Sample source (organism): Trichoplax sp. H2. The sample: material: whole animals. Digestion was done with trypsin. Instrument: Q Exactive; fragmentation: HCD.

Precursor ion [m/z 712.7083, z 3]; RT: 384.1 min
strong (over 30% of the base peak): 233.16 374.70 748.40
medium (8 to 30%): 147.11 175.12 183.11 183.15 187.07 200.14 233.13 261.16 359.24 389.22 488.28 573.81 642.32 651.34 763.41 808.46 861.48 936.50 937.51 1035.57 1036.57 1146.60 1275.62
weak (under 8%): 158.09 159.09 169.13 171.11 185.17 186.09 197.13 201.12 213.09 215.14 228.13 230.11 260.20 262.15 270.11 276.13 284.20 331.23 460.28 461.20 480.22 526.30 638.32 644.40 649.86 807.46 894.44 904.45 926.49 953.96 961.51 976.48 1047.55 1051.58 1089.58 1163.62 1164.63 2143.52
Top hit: GLLINHDPTGAGEIPYEALR
Conf.: almost certain, 99%
PTMs: none
Elemental formula: C95H150N26O30
Error: +0.9 ppm
Intensity explained: 49%
Bonds covered: 12 of 19
From protein: EF-hand domain-containing family member C2 (TRIADDRAFT_56103, B3RTZ8)
Order not fixed by the main ion series: G1-L2, I4-D7, P8-T9, G10-A11, A18-L19
Annotation:
158.09 → y1-NH3
171.11 → b2
175.12 → y1
186.09 → internal GAG
187.07 → internal GE
200.14 → internal IN-CO
213.09 → internal DP
228.13 → internal IN
230.11 → internal TGA
284.20 → b3
359.24 → y3
374.70 → y6(2+)
461.20 → internal PYEA
480.22 → internal INHD
488.28 → y4
638.32 → b13(2+)
651.34 → y5
748.40 → y6
763.41 → b7
861.48 → y7
961.51 → b9
1047.55 → y9
1089.58 → b11
1146.60 → b12
1275.62 → b13